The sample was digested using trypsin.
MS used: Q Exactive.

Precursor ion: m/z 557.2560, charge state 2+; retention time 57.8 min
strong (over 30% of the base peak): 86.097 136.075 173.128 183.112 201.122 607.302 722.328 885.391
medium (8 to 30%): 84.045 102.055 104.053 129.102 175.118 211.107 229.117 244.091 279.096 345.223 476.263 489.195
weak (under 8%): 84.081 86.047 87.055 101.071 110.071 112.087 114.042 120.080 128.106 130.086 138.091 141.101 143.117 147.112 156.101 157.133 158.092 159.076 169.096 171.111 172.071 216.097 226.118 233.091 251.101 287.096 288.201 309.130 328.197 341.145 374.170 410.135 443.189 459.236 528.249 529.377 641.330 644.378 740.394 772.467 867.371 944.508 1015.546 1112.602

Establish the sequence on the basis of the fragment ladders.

Precursor (2+) at m/z 557.2560: neutral mass 1112.497 Da.

The y ions, taken from the C-terminus, build up from water plus a proton (19.018):
y1 175.118: +156.100 = R
y2 288.201: +113.083 = L/I
y3 345.223: +57.022 = G
y4 476.263: +131.040 = M
y5 607.302: +131.039 = M
y6 722.328: +115.026 = D
y7 885.391: +163.063 = Y
MH+ minus the last y ion: 228.11 = a gap (could be D + L/I, or E + V, in either order)

Combined: [228.11 Da]YDMMGLR. These steps give only the mass of each gap. Each L may be isoleucine.

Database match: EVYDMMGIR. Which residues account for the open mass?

EV accounts for the 228.11 gap (calc. 228.111).
The peptide's calculated mass is 1112.499 Da.

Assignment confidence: 0.99
Fragment ions:
immonium Y	136.075
a2	201.122
y5	607.302
immonium L/I	86.097
y7	885.391
y6	722.328
y1	175.118
int. YD	279.096
y4	476.263
y3	345.223
b2	229.117
a1	102.055
immonium E-H2O	84.045
b4-H2O	489.195
b2-H2O	211.107
immonium M	104.053
int. YD-CO	251.101
y3-NH3	328.197
y1-NH3	158.092
int. GI-CO	143.117
y4-NH3	459.236
b3-H2O	374.170
int. YDM	410.135
y2	288.201
int. GI	171.111
immonium R-NH3	112.087